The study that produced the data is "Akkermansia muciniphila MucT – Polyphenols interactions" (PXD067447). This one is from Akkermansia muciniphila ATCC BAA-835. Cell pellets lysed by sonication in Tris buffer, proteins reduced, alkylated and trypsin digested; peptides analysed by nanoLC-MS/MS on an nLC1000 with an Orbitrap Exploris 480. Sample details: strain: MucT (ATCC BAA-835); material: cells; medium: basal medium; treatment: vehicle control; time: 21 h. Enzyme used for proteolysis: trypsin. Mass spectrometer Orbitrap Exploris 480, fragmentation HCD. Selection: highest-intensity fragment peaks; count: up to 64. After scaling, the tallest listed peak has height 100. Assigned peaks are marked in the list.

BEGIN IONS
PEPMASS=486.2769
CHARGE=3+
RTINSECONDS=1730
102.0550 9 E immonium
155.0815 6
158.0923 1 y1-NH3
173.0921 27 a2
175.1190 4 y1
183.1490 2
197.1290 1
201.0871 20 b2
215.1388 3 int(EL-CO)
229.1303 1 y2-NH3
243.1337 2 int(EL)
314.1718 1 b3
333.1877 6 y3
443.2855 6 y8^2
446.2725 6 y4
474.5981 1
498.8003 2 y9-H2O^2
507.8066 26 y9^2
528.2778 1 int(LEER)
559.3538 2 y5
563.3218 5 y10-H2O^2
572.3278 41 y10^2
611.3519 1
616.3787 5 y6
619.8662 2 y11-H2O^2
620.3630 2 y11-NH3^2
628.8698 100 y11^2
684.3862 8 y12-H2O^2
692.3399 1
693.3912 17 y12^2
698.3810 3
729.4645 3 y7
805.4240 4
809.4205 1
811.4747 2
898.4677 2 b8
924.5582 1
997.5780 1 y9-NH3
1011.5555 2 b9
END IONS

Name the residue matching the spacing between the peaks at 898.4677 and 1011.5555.
Observed difference: 113.0878. Matching residue: leucine or isoleucine (L/I). Residue mass: 113.0841.

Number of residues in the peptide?
Length: 13 residues.

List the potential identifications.
AELEERLGLLSAR (99%)